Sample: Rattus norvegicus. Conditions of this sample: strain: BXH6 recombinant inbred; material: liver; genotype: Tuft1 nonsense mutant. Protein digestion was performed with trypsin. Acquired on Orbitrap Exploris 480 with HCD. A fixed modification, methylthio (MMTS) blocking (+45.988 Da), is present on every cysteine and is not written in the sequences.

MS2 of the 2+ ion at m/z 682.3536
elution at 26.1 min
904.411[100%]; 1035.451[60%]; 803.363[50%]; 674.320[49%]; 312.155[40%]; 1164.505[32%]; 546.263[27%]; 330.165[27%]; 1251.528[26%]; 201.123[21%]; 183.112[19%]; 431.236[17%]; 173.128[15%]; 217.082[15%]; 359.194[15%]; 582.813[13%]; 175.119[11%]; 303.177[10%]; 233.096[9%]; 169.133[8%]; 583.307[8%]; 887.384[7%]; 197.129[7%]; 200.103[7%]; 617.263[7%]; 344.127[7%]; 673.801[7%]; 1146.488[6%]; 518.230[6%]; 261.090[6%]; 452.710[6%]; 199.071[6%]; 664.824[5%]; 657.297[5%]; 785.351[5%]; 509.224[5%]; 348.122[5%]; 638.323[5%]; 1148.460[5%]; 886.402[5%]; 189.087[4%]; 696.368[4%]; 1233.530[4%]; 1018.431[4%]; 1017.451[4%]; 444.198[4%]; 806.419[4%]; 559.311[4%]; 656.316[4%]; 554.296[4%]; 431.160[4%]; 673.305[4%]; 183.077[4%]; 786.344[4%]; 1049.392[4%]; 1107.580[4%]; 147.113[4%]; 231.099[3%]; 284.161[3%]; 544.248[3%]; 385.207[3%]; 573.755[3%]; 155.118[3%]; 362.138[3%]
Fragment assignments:
147.113	y1 +K
359.194	y3 +PD
559.311	y5 +SL
696.368	y6 +H
1107.580	y10
554.296	y10^2
200.103	b2 +AQ
638.323	y12-NH3^2
183.077	b2-NH3
Likeliest peptide: AQGPSQVHSLPDK
Conf.: probable, 90%
Modifications: none
Share of listed intensity explained: 6%
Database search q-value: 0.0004
Neutral mass: 1362.693 Da
Order not fixed by the main ion series: A1-Q2, P4-V7, S9-L10, P11-D12